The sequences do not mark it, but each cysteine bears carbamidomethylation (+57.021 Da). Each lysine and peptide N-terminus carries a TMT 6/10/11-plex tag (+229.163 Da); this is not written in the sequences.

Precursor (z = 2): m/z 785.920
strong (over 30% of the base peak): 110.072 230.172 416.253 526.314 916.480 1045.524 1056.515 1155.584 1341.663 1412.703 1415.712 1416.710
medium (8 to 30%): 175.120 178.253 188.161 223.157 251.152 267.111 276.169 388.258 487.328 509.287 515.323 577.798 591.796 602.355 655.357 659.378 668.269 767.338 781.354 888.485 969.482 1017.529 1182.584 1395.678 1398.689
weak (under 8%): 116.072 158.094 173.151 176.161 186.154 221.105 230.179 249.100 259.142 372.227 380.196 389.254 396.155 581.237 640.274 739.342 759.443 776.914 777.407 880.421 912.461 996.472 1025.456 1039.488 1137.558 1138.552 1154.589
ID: WVSGQEEHITR
Reliability: very strong
Chemical formula: C66[13C]4H108N19[15N]O21
Matched intensity: 72%
Backbone bonds with an ion: 9 of 10
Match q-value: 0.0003
Source protein: Short-chain dehydrogenase/reductase SDR (Dhaf_3341, B8G2K9)
Position in protein: 192-202
Fragment assignments: 110.07 Imm-H, 158.09 y1-NH3, 175.12 y1, 223.16 internal HI-CO, 230.17 cleaved tag, 249.10 internal EH-H2O, 251.15 internal HI, 259.14 y2-NH3, 267.11 internal EH, 276.17 y2, 372.23 y3-NH3, 380.20 internal EHI, 388.26 a1, 389.25 y3, 396.16 internal EEH, 416.25 b1, 487.33 a2, 509.29 y4-NH3, 515.32 b2, 526.31 y4, 591.80 b8++, 602.36 b3, 655.36 y5, 659.38 b4, 776.91 p-H2O++, 777.41 p-NH3++, 888.49 a6, 912.46 y7, 916.48 b6, 969.48 y8, 1017.53 a7, 1039.49 y9-NH3, 1045.52 b7, 1056.52 y9, 1138.55 y10-NH3, 1154.59 a8, 1155.58 y10, 1182.58 b8

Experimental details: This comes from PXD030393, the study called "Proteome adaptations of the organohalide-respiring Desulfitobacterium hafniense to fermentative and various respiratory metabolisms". The analysed material came from Desulfitobacterium hafniense DCB-2. Peptides were produced with trypsin as the protease. MS instrument: Orbitrap Fusion Lumos | fragmentation: HCD.